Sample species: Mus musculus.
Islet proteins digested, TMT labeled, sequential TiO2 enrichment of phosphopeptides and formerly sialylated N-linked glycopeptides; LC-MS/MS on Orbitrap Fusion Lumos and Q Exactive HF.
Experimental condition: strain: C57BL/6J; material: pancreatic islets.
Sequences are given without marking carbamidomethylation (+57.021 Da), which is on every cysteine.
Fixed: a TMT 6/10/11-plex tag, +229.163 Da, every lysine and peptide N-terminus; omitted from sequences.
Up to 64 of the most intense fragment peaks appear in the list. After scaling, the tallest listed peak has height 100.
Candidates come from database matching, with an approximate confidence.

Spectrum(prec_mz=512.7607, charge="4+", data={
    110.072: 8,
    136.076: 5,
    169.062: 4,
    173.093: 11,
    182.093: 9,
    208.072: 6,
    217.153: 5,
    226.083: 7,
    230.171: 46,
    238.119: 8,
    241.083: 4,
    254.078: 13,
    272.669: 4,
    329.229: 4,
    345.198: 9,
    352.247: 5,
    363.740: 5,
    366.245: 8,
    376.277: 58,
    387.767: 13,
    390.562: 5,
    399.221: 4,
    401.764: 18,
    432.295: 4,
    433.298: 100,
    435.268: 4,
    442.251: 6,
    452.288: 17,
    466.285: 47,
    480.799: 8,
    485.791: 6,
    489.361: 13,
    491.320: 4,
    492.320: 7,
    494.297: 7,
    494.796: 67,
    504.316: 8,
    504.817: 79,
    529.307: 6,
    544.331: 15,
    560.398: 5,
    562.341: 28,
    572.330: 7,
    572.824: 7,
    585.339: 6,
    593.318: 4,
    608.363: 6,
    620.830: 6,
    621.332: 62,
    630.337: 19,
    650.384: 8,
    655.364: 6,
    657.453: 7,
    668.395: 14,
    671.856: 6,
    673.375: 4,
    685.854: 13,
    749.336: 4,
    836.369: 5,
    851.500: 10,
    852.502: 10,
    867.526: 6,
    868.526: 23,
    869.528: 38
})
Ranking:
1. KGSAEGS[Phospho]SDEEGK (prob. 75%)
2. KGSAEGSS[Phospho]DEEGK (prob. 25%)
Positional isomers that this scan does not fully resolve.
Source protein: Hepatoma-derived growth factor (Hdgf, P51859)
Explained peaks, taking the likeliest candidate:
mz,ion
217.153,y2++
230.171,intact tag
272.669,y3-H2O++
366.245,b3++
376.277,y1+
401.764,b4++
433.298,y2+
466.285,b5++
485.791,b6-H2O++
494.796,b6++
529.307,b7-H3PO4++
544.331,y3-H2O+
562.341,y3+
572.824,b8-H3PO4++
630.337,b9-H3PO4++
673.375,y4-H2O+